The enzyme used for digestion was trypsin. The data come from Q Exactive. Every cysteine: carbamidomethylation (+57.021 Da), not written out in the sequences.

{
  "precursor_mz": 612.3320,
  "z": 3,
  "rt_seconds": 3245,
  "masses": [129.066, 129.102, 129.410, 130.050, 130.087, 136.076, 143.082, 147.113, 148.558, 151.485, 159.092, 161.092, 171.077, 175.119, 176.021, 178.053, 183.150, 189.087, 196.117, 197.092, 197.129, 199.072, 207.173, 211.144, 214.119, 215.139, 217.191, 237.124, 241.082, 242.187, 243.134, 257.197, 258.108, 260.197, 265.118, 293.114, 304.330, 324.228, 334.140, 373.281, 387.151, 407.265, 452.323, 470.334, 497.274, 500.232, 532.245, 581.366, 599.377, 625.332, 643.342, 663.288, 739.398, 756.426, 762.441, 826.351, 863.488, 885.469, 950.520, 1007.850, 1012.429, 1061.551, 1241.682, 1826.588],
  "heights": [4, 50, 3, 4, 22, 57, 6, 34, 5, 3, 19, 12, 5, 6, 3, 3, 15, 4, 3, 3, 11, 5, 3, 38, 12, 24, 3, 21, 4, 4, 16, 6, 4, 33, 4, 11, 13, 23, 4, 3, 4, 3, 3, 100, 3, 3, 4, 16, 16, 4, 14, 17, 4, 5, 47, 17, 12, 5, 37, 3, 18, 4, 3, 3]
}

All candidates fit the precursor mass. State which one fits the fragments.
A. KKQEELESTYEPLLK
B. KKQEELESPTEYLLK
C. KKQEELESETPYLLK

Choice A, KKQEELESTYEPLLK. Matches (b and y ions) = 13 for A, 10 for B and 10 for C.

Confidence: almost certain
Fragment matches:
y1 147.113
y2 260.197
y3 373.281
y4 470.334
y5 599.377
y6 762.441
y7 863.488
y8 950.520
b2 257.197
b2^2 129.102
b5 643.342
b6 756.426
b7 885.469
y1-NH3 130.087
y2-H2O 242.187
y4-H2O 452.323
y5-H2O 581.366
y9-H2O 1061.551
b4-NH3 497.274
b5-H2O 625.332
b6-NH3 739.398
internal ST-CO 161.092
internal ST-H2O 171.077
internal PL-CO 183.150
internal ST 189.087
internal PL 211.144
internal EL-CO 215.139
internal TY-CO 237.124
internal EL 243.134
internal QE 258.108
internal TY 265.118
internal YE 293.114
internal PLL 324.228
internal QEE 387.151
internal QEEL 500.232
immonium Y 136.076
Likely also present: VNWYMNNER/2 at m/z 613.27, with y1 175.119, b2 214.119, y4 532.245, y5 663.288, y6 826.351, y7 1012.429